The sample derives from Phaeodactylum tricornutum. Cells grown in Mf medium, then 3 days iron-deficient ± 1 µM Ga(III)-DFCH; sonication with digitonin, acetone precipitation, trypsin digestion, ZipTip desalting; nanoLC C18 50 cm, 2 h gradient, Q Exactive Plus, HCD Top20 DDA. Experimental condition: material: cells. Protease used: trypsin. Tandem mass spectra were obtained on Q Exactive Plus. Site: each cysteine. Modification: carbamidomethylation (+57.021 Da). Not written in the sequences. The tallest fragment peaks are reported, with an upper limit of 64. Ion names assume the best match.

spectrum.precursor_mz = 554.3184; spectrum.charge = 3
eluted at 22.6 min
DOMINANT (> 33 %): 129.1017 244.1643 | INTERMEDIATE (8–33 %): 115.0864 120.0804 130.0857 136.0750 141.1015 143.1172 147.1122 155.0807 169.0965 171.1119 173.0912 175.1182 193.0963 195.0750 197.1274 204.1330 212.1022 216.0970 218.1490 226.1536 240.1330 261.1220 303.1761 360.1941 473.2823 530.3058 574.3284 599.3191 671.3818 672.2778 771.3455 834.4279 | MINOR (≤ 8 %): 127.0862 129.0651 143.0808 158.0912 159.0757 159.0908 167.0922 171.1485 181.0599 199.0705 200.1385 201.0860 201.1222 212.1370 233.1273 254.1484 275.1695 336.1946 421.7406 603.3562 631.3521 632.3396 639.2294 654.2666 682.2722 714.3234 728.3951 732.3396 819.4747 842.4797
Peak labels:
- y1-H2O, 129.10
- y2, 244.16
- y1, 147.11
- immonium Y, 136.08
- y2-H2O, 226.15
- y1-NH3, 130.09
- internal-APA, 240.13
- a2, 173.09
- internal-PAAPYV, 599.32
- y8, 842.48
- y8++, 421.74
- b2, 201.09
- b8, 819.47
- y7-NH3, 728.40
Candidates:
1) AEKPKPPAPAAPYVPK: 0.90
Modified residues: none
Molecular formula: C79H125N19O20
Matched intensity: 39%
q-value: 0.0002
Protein: Uncharacterized protein (PTTT1_LOCUS47399, A0A8J9SF99)
Precursor neutral mass: 1659.933 Da
Order not shown by the fragments: A1-E2, K3-A8, P9-V14